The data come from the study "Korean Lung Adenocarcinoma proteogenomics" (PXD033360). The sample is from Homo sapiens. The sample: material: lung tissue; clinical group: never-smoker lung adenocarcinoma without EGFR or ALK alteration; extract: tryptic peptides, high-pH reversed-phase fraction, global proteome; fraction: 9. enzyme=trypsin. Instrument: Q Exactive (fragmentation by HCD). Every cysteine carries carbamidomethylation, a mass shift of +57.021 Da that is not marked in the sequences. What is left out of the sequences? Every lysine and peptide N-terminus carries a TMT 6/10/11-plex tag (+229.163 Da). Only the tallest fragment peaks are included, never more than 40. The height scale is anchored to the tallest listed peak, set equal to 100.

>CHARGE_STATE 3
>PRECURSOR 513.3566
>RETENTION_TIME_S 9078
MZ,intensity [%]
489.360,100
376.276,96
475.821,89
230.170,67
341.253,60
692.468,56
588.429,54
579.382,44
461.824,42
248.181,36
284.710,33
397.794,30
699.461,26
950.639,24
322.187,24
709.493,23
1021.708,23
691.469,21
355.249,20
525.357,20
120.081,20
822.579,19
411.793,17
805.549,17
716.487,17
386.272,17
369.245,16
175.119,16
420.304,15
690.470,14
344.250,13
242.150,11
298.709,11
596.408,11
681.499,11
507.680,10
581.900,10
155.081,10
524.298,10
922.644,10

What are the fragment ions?
376.276 (y1 +K), 489.360 (y2 +L), 588.429 (y3 +V), 716.487 (y4 +Q), 386.272 (b1 +R), 596.408 (b3 +PL), 298.709 (b3²⁺), 709.493 (b4 +L), 355.249 (b4²⁺), 822.579 (b5 +L), 411.793 (b5²⁺), 950.639 (b6 +Q), 475.821 (b6²⁺), 525.357 (b7²⁺ +V), 581.900 (b8²⁺ +L), 699.461 (y4-NH3), 579.382 (b3-NH3), 692.468 (b4-NH3), 805.549 (b5-NH3), 681.499 (a4), 922.644 (a6), 507.680 (prec-NH3³⁺), 242.150 (LQ internal), 230.170 (tag ion)

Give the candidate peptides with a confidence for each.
{"RPLLLQVLK": "very strong, 99%"}

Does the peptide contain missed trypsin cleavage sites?
Zero.